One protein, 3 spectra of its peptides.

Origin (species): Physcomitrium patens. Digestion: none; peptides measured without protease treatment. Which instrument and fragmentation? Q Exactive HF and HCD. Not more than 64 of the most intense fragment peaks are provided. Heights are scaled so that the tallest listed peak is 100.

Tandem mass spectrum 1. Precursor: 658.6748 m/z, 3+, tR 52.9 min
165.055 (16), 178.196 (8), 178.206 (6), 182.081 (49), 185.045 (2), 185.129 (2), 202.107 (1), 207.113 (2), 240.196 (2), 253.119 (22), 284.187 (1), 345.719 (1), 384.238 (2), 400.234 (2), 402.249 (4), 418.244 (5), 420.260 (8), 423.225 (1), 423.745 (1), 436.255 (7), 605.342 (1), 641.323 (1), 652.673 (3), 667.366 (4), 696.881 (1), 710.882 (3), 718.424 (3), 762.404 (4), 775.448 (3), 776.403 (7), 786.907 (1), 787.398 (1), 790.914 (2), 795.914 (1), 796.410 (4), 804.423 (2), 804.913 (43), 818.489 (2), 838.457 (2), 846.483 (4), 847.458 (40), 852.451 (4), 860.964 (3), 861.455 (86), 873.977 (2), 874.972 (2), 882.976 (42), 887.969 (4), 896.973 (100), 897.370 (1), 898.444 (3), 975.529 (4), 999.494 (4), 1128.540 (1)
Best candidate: SVRVYLGAETTRSMGLAY 99%
Marked peaks: 896.973: b17++; 861.455: b16++; 182.081: y1; 804.913: b15++; 253.119: y2; 776.403: b14++; 999.494: y9; 887.969: b17-H2O++; 667.366: b12++; 975.529: b9; 846.483: b8; 852.451: b16-H2O++; 775.448: b7; 898.444: y8; 710.882: b13++; 718.424: b6; 652.673: p-H2O+++; 818.489: a8; 185.129: internal LA; 1128.540: y10; 423.225: y4; 605.342: b5; 795.914: b15-H2O++; 423.745: b8++

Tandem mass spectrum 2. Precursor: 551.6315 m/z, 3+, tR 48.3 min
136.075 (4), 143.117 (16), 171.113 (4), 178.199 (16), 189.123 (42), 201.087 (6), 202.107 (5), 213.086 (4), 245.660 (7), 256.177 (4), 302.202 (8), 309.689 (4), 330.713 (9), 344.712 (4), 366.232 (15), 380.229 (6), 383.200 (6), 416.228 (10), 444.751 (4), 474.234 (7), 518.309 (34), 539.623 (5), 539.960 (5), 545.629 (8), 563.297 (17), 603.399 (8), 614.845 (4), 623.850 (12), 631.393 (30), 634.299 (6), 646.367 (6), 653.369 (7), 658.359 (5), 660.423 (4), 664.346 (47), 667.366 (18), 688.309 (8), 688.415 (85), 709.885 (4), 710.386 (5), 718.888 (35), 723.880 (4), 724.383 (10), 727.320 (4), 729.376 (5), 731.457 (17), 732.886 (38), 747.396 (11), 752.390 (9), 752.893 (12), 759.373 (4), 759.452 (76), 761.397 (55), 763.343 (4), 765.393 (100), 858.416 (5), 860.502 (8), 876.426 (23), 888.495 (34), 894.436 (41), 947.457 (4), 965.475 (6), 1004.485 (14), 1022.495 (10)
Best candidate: VRVYLGAETTRSMGL 99%
Marked peaks: 765.393: y7; 688.415: b6; 759.452: b7; 761.397: b14++; 664.346: y6; 189.123: y2; 894.436: y8; 732.886: b13++; 888.495: b8; 518.309: b4; 631.393: b5; 876.426: y8-H2O; 667.366: b12++; 731.457: a7; 563.297: y5; 1004.485: y10-H2O; 623.850: b11++; 752.893: b14-H2O++ iso1; 1022.495: y10; 752.390: b14-H2O++; 603.399: a5; 860.502: a8; 545.629: p-H2O+++; 474.234: y9-H2O++; 380.229: b7++; 201.087: internal AE; 383.200: y7++; 965.475: y9; 658.359: b12-H2O++; 723.880: b13-H2O++; 136.075: Imm-Y; 171.113: y2-H2O; 614.845: b11-H2O++; 947.457: y9-H2O; 660.423: a6; 344.712: b6++; 444.751: b8++; 256.177: b2

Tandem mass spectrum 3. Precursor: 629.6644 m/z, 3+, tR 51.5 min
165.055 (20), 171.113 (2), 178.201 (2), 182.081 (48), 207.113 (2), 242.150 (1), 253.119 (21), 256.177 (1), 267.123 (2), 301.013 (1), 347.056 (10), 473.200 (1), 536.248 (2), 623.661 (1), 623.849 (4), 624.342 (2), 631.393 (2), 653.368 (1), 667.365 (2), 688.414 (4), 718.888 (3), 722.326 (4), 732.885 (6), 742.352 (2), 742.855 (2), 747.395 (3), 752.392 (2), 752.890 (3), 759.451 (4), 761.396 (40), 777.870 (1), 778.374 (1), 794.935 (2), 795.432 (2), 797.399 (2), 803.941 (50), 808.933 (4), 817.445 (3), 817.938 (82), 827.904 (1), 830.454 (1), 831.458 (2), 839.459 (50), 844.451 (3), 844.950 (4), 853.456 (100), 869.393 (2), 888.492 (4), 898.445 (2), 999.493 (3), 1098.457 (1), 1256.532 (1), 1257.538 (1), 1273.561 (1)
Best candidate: VRVYLGAETTRSMGLAY 99%
Marked peaks: 853.456: b16++; 817.938: b15++; 182.081: y1; 761.396: b14++; 253.119: y2; 732.885: b13++; 623.849: b11++; 759.451: b7; 888.492: b8; 844.950: b16-NH3++; 688.414: b6; 808.933: b15-H2O++; 999.493: y9; 844.451: b16-H2O++; 752.890: b14-H2O++ iso1; 898.445: y8; 752.392: b14-H2O++; 667.365: b12++; 631.393: b5; 171.113: internal LG; 797.399: y7; 623.661: p-H2O+++; 242.150: internal LGA; 256.177: b2
Probable second peptide in the scan: RESYWFNDTGKVVAVD, charge 3, m/z 629.31; its peaks: 536.248: b4; 722.326: b5; 869.393: b6; 1256.532: b10

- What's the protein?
  Photosystem I iron-sulfur center (psaC, Q6YXQ2).

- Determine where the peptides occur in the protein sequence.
  SVRVYLGAETTRSMGLAY (64-81), VRVYLGAETTRSMGL (65-79), VRVYLGAETTRSMGLAY (65-81).

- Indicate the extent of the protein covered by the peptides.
  Sequence coverage is 22% (18 of 81 residues).